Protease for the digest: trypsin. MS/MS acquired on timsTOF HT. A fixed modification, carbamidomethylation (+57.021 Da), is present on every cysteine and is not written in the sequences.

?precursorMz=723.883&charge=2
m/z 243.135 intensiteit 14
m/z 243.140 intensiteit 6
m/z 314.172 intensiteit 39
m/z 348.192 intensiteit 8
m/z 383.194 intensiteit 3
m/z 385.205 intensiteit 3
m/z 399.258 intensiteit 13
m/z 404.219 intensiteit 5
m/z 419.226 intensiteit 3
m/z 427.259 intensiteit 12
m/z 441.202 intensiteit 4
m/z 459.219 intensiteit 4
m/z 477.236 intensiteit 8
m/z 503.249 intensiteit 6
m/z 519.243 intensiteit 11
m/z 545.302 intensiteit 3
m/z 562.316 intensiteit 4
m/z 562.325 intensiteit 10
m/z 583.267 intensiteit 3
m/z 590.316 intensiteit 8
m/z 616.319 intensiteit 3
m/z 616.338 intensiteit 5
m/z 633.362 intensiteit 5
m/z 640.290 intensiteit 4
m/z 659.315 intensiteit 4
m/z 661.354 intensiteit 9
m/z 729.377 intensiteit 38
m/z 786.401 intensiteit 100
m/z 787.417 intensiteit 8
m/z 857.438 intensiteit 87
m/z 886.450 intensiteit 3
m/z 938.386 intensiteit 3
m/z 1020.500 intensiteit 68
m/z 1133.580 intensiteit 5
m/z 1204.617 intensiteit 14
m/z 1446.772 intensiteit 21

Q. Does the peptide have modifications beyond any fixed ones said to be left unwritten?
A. Nope.

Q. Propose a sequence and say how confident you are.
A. LEALYAGPLDDAAK (near certain)

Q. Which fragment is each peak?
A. 786.401 is y8 | 857.438 is y9 | 1020.500 is y10 | 314.172 is b3 | 729.377 is y7 | 1204.617 is y12 | 243.135 is b2 | 399.258 is a4 | 427.259 is b4 | 519.243 is y5 | 562.325 is a5 | 661.354 is b6 | 590.316 is b5 | 348.192 is int(ALY) | 477.236 is int(EALY) | 633.362 is a6 | 1133.580 is y11 | 404.219 is y4 | 441.202 is int(PLDD) | 419.226 is int(ALYA) | 383.194 is int(GPLD)

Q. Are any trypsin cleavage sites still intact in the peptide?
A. The peptide contains none.

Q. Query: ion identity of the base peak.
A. The identity of the m/z 786.401 peak is y8: the last 8 residues (GPLDDAAK), charge 1+.